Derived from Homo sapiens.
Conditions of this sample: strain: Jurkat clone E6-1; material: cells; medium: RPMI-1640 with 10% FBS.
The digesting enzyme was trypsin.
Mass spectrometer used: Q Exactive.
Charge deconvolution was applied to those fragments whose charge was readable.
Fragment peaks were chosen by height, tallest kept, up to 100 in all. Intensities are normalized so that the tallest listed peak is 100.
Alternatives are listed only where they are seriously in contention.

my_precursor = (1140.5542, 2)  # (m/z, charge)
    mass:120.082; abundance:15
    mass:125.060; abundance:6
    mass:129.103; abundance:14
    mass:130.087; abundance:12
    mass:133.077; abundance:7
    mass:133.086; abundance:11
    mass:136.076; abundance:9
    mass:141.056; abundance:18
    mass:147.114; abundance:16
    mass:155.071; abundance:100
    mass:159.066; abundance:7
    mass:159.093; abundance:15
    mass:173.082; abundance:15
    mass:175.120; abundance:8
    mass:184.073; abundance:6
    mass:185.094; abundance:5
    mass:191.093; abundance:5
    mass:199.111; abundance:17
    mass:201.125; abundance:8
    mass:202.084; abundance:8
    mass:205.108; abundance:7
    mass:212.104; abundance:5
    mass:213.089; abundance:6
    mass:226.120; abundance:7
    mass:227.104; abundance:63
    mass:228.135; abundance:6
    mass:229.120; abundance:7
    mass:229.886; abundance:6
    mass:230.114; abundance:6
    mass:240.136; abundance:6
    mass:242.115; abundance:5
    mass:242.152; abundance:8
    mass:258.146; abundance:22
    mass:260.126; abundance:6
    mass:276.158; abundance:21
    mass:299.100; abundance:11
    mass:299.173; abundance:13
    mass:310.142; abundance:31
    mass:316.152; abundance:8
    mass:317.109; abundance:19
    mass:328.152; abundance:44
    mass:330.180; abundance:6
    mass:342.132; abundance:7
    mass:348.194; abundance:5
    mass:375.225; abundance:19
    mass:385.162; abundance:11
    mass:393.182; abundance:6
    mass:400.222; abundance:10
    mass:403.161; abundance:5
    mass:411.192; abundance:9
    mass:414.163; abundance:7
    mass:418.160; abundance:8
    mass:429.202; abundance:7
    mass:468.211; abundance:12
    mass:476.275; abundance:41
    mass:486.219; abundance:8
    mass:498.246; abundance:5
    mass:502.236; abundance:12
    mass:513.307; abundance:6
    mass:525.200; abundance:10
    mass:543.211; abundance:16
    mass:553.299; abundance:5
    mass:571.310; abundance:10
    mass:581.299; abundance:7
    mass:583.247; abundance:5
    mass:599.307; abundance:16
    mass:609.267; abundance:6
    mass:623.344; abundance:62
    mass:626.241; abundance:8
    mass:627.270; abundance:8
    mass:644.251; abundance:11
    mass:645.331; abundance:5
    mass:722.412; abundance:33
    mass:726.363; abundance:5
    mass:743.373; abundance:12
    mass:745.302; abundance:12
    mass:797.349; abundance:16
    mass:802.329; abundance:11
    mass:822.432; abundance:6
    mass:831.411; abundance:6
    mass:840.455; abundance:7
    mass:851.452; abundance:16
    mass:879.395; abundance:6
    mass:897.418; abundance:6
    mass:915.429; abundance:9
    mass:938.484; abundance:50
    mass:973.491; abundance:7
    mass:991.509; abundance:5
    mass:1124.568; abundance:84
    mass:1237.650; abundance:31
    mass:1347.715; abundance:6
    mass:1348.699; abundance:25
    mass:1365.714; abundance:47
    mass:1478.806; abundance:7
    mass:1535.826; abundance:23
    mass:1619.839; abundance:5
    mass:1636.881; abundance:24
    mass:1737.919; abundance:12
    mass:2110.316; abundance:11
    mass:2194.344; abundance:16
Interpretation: GGSDPETTGIQIWSEVFTVEK [99%]
Molecular formula: C101H154N24O36; Error: -0.8 ppm; Share of listed intensity explained: 71%; Backbone bonds with an ion: 18 of 20; Protein match: Atlastin-3 (ATL3, Q6DD88); Protein's organism: Homo sapiens; Measured neutral mass: 2279.094 Da; Order not fixed by the main ion series: G1-S3
Assignments: y1 at 147.11; y2 at 276.16; y3 at 375.23; y4 at 476.28; y5 at 623.34; y6 at 722.41; y7 at 851.45; y8 at 938.48; y9 at 1124.57; y10 at 1237.65; y11 at 1365.71; y12 at 1478.81; y13 at 1535.83; y14 at 1636.88; y15 at 1737.92; b3 at 202.08; b4 at 317.11; b5 at 414.16; b6 at 543.21; b7 at 644.25; b8 at 745.30; b9 at 802.33; b10 at 915.43; y1-H2O at 129.10; y1-NH3 at 130.09; y2-H2O at 258.15; y11-H2O at 1347.72; y11-NH3 at 1348.70; y14-NH3 at 1619.84; y17-H2O++ at 973.49; b3-H2O at 184.07; b4-H2O at 299.10; b6-H2O at 525.20; b7-H2O at 626.24; b10-H2O at 897.42; int(DP-CO) at 185.09; int(PE-CO) at 199.11; int(TV) at 201.13; int(DP) at 213.09; int(PE) at 227.10; int(EV) at 229.12; int(TTG-H2O) at 242.12; int(IQ) at 242.15; int(TTG) at 260.13; int(GIQ) at 299.17; int(PET-H2O) at 310.14; int(SEV) at 316.15; int(PET) at 328.15; int(DPE) at 342.13; int(VFT) at 348.19; int(TGIQ) at 400.22; int(WSE) at 403.16; int(PETT) at 429.20; int(PETTG) at 486.22; int(WSEV) at 502.24; int(PETTGI) at 599.31; immonium F at 120.08; immonium W at 159.09